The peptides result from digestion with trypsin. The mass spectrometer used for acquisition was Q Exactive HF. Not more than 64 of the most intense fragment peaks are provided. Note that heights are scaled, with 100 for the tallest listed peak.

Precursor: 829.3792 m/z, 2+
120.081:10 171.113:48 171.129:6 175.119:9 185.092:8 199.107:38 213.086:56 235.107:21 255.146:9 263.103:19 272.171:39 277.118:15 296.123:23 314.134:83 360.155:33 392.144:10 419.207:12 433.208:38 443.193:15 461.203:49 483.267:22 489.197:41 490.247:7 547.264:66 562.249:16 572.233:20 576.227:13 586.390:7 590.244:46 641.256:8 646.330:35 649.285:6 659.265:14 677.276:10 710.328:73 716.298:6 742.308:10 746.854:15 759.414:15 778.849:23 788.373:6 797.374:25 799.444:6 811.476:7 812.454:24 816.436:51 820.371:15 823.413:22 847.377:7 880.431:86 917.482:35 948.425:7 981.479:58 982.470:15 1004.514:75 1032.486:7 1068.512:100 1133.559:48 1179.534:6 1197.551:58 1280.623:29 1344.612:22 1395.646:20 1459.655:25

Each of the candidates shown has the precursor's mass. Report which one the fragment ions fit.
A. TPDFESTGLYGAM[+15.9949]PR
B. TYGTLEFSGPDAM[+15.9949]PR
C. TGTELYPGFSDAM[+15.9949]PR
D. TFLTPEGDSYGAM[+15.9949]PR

A, peptide TPDFESTGLYGAM[+15.9949]PR.

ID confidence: very strong
Marked peaks: y1 (175.119), y2 (272.171), y3 (419.207), y4 (490.247), y5 (547.264), y6 (710.328), y7 (823.413), y8 (880.431), y9 (981.479), y10 (1068.512), y11 (1197.551), y12 (1344.612), y13 (1459.655), y14++ (778.849), b2 (199.107), b3 (314.134), b4 (461.203), b5 (590.244), b6 (677.276), b9 (948.425), y2-NH3 (255.146), y5-CH4SO (483.267), y6-CH4SO (646.330), y7-CH4SO (759.414), y8-CH4SO (816.436), y9-CH4SO (917.482), y10-CH4SO (1004.514), y11-CH4SO (1133.559), y11-H2O (1179.534), y12-CH4SO (1280.623), y13-CH4SO (1395.646), y14-CH4SO++ (746.854), b3-H2O (296.123), b4-H2O (443.193), b5-H2O (572.233), b6-H2O (659.265), a2 (171.113), a4 (433.208), a5 (562.249), a6 (649.285), p-CH4SO++ (797.374), p-H2O++ (820.371), int PD-CO (185.092), int PD (213.086), int DF-CO (235.107), int DF (263.103), int FE (277.118), int PDF (360.155), int DFE (392.144), int PDFE (489.197), int PDFES (576.227), F immonium (120.081)